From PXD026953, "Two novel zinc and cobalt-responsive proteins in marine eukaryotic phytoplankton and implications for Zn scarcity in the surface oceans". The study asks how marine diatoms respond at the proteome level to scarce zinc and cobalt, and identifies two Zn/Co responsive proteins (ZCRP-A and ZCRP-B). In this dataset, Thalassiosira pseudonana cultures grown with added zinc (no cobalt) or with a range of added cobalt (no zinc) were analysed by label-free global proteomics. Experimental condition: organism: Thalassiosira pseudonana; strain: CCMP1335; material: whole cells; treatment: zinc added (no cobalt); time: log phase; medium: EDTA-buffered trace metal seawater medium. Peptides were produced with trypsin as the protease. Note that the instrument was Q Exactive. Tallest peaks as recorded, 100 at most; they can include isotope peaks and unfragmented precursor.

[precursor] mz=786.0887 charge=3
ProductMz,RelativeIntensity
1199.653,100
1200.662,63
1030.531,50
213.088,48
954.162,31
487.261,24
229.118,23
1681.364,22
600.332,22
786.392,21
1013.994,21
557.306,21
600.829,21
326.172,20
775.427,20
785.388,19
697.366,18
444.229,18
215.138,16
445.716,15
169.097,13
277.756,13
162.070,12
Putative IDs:
  VC[+57.0215]AILGQGGTSIPDIVETVEAVK, possible, 60%
Measured neutral mass: 2355.244 Da
Matched peaks: 326.172 [internal-IPD], 444.229 [b4], 557.306 [b5], 600.332 [y11^2], 600.829 [y11^2 isotope], 775.427 [y7], 1199.653 [y11], 1200.662 [y11 isotope]